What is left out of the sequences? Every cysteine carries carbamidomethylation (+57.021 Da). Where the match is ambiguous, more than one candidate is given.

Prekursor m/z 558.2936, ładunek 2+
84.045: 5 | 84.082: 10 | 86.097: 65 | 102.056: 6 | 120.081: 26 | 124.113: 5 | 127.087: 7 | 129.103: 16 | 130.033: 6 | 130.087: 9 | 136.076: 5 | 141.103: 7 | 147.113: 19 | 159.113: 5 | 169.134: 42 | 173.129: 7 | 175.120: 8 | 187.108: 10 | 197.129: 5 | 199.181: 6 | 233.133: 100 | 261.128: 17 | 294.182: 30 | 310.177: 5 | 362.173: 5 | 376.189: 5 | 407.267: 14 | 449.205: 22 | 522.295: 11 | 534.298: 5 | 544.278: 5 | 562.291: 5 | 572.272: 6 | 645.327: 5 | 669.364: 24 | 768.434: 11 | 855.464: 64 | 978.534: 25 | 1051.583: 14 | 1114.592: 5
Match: M[+15.9949]ISVFDIFK (0.99)
Monoisotopic mass: 1114.5733 Da; Bond coverage: 7 of 8; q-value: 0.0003; Measured neutral mass: 1114.573 Da; Residues the ladder does not order: M1-I2
Explained peaks:
| m/z | ion |
|---|---|
| 233.133 | a2 |
| 86.097 | imm L/I |
| 855.464 | y7 |
| 294.182 | y2 |
| 120.081 | imm F |
| 669.364 | y5 |
| 449.205 | int. SVFD |
| 147.113 | y1 |
| 261.128 | b2 |
| 129.103 | y1-H2O |
| 407.267 | y3 |
| 768.434 | y6 |
| 522.295 | y4 |
| 187.108 | int. SV |
| 84.082 | imm K-NH3 |
| 130.087 | y1-NH3 |
| 376.189 | int. FDI |
| 159.113 | int. SV-CO |
| 197.129 | b2-CH4SO |
| 645.327 | b6-CH4SO |
| 362.173 | int. VFD |

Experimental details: Taxonomy: Enterobacter cloacae. Sample details: strain: ATCC 23355; material: cell lysate; extract: streptavidin enrichment of click-labelled proteins. Proteolysis was carried out with trypsin. Acquisition instrument: Q Exactive Plus. Fragment m/z values are singly charged equivalents where a charge could be assigned, and as recorded otherwise.